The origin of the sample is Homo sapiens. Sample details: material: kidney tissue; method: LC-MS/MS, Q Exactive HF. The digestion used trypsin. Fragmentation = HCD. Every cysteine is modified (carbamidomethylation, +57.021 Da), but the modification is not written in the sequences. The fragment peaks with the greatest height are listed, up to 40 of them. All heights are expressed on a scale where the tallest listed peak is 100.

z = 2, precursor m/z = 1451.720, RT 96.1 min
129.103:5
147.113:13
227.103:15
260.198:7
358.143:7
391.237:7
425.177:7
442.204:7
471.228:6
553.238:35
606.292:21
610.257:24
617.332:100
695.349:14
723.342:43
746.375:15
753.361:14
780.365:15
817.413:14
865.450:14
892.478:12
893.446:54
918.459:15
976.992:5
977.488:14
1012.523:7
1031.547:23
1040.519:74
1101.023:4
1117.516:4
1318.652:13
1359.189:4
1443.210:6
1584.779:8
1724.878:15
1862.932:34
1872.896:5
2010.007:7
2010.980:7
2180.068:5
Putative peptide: GETHQGIGLFPSNFVTADLTAEPEMIK
Reliability: confident
Theoretical neutral mass: 2901.4219 Da
Cleavages seen: 16 of 26
Protein match: Signal transducing adapter molecule 1 (STAM, Q92783)
Protein positions: 250-276
What each peak is: 129.103 y1-H2O, 147.113 y1, 227.103 int. EP, 260.198 y2, 358.143 int. PEM, 391.237 y3, 425.177 b4, 471.228 int. PEMI, 553.238 b5, 610.257 b6, 617.332 y5, 695.349 a7, 723.342 b7, 746.375 y6, 780.365 b8, 817.413 y7, 865.450 a9, 893.446 b9, 918.459 y8, 1012.523 a10, 1031.547 y9, 1040.519 b10, 1318.652 y12, 1443.210 parent-NH3(2+), 1584.779 b15, 1862.932 y17, 2010.007 y18, 2180.068 y20